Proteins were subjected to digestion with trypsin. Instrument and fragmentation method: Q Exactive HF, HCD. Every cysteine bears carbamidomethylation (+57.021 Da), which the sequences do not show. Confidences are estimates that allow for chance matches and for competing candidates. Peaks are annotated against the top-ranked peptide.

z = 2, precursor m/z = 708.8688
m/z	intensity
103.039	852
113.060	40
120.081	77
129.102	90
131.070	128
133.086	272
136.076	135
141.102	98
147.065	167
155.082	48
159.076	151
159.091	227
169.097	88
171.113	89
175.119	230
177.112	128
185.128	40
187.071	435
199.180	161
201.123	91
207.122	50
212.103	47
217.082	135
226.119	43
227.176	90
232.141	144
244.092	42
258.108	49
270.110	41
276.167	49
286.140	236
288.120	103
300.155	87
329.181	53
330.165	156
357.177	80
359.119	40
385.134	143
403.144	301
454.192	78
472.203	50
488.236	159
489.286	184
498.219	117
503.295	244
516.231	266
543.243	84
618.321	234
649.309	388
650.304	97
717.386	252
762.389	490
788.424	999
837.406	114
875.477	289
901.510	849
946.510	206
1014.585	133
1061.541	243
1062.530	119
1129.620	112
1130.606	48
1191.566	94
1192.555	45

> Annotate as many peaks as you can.
175.119 is y1 | 276.167 is y2 | 503.295 is y4 | 618.321 is y5 | 717.386 is y6 | 788.424 is y7 | 901.510 is y8 | 1014.585 is y9 | 1129.620 is y10 | 187.071 is b2 | 288.120 is b3 | 403.144 is b4 | 516.231 is b5 | 270.110 is b3-H2O | 385.134 is b4-H2O | 498.219 is b5-H2O | 159.076 is a2 | 488.236 is a5 | 171.113 is internal-AV | 185.128 is internal-IA | 199.180 is internal-II-CO | 217.082 is internal-TD | 227.176 is internal-II | 286.140 is internal-AVD | 329.181 is internal-NLT | 330.165 is internal-TDI

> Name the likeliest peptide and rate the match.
{"GETDIIAVDNLTR": "high"}

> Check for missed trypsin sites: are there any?
None were missed.

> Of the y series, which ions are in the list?
y1, y2, y4, y5, y6, y7, y8, y9 and y10.